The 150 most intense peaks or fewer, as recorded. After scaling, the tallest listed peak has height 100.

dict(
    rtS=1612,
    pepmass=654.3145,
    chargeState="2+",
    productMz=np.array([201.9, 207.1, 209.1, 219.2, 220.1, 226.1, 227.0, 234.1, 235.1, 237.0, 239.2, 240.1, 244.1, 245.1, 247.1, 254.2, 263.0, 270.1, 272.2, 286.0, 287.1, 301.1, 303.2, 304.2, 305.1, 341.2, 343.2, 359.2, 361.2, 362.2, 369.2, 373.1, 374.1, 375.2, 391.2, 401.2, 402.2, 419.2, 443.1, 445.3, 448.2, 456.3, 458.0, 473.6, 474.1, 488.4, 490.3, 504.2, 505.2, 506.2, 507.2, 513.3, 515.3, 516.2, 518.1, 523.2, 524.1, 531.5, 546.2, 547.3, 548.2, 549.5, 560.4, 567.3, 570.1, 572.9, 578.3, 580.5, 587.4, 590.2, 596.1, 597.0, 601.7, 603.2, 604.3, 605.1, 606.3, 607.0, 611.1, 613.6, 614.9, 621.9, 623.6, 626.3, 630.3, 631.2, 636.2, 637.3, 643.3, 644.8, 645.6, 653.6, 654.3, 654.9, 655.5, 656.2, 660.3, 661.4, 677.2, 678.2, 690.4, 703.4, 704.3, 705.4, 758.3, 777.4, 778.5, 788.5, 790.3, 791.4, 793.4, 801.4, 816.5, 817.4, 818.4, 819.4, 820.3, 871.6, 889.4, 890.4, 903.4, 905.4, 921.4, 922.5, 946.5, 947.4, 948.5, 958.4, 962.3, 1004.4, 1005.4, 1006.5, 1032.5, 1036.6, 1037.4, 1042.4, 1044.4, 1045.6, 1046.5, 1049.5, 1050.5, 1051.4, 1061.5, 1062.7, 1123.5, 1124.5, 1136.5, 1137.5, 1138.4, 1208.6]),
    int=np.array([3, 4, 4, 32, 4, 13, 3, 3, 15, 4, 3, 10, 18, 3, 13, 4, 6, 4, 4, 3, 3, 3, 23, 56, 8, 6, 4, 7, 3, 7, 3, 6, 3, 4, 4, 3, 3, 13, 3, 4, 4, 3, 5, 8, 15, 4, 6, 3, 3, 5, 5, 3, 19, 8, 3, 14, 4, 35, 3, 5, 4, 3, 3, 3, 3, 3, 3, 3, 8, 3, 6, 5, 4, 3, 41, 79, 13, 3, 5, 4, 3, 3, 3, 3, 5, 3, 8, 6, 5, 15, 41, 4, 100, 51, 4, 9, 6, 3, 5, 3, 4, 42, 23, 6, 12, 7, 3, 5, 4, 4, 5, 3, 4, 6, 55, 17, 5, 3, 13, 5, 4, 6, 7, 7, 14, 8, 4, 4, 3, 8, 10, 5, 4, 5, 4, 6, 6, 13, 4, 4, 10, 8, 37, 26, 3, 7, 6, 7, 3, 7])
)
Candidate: VFDKDVGQDER, probability 99%
PTMs: none | Elemental formula: C55H86N16O21 | Precursor error: -0.7 ppm | Share of listed intensity explained: 40% | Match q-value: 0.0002 | Neutral mass: 1306.614 Da
Matched peaks: 605.1 y10(2+), 304.2 y2, 818.4 y7, 703.4 y6, 604.3 y5, 645.6 prec-H2O(2+), 1061.5 y9, 531.5 y9(2+), 219.2 a2, 1062.7 y9 iso1, 819.4 y7 iso1, 946.5 y8, 889.4 b8, 419.2 y3, 247.1 b2, 947.4 y8 iso1, 1004.4 b9, 362.2 b3, 1208.6 y10, 1044.4 y9-NH3, 490.3 b4, 890.4 b8 iso1, 547.3 y4, 287.1 y2-NH3, 801.4 y7-NH3

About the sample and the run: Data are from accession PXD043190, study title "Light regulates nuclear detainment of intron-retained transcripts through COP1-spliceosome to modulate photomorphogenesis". Organism of origin: Arabidopsis thaliana. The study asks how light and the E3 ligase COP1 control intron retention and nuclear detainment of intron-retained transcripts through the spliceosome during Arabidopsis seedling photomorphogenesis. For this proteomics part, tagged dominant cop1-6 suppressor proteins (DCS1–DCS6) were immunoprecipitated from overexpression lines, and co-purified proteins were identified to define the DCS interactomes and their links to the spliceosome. The sample: genotype: DCS6 overexpression (YFP tag); treatment: immunoprecipitation bait DCS6 (YFP tag). Proteolysis was carried out with trypsin. Acquisition details: instrument Orbitrap Fusion, fragmentation HCD. Low-resolution MS/MS; allow 0.5 m/z on fragment masses.